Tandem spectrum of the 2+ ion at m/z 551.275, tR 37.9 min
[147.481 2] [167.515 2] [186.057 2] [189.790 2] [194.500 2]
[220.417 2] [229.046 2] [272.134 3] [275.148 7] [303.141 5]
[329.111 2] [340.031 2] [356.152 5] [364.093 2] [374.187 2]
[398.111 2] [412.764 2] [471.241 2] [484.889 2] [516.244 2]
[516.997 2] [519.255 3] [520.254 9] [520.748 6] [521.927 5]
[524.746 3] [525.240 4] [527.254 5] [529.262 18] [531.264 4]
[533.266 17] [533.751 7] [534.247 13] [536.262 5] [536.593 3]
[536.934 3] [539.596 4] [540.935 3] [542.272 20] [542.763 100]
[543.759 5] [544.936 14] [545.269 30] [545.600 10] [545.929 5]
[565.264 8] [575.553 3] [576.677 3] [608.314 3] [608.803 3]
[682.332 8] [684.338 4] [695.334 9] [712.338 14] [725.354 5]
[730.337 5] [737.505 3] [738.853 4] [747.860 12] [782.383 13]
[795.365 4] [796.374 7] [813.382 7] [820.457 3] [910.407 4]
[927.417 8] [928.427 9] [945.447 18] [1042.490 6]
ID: RYSSAFTNR (firm, 99%)
PTMs: none
Molecular formula: C47H72N16O15
Calculated mass: 1100.5363 Da
Protein's organism: Homo sapiens
Annotation: 272.13: y2-NH3, 303.14: b2-NH3, 519.26: y4-H2O, 520.25: y4-NH3, 542.27: parent-H2O++, 542.76: parent-NH3++, 565.26: b5, 608.31: y5, 684.34: a6, 695.33: y6, 712.34: b6, 782.38: y7, 795.37: b7-H2O, 796.37: b7-NH3, 813.38: b7, 910.41: b8-NH3, 927.42: b8, 928.43: y8-NH3, 945.45: y8

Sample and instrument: The sample analysed here came from Homo sapiens. The sample: material: peripheral blood mononuclear cells; clinical group: acute myeloid leukemia; extract: HLA-bound peptides (immunoprecipitation). Digestion protocol: none (no protease). The fragments were produced by CID.